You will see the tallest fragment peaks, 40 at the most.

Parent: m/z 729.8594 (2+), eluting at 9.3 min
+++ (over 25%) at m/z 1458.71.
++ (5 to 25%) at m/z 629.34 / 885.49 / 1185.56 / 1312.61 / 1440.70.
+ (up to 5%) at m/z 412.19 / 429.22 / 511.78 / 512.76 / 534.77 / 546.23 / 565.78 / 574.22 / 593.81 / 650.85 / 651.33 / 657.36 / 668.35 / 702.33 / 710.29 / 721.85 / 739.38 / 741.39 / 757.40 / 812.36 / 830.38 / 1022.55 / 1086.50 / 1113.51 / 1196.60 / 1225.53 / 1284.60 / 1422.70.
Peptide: GTDYHKQPWQAK
Certainty: 0.99
Mods: none
Elemental formula: C66H95N19O19
Monoisotopic mass: 1457.7052 Da
Share of listed intensity explained: 78%
Backbone bonds with an ion: 6 of 11
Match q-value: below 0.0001
Taxon: Homo sapiens
Precursor neutral mass: 1457.704 Da
Residues whose order the peaks leave open: G1-Y4, P8-W9, Q10-A11
Peak annotations:
- 429.22: YHK internal
- 511.78: y8++
- 546.23: a5
- 574.22: b5
- 629.34: y5
- 702.33: b6
- 757.40: y6
- 812.36: b7-H2O
- 830.38: b7
- 885.49: y7
- 1022.55: y8
- 1113.51: b9
- 1312.61: b11
- 1458.71: parent

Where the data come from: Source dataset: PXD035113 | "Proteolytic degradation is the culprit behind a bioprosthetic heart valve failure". This sample is of Homo sapiens origin. enzyme=trypsin. Acquired on maXis.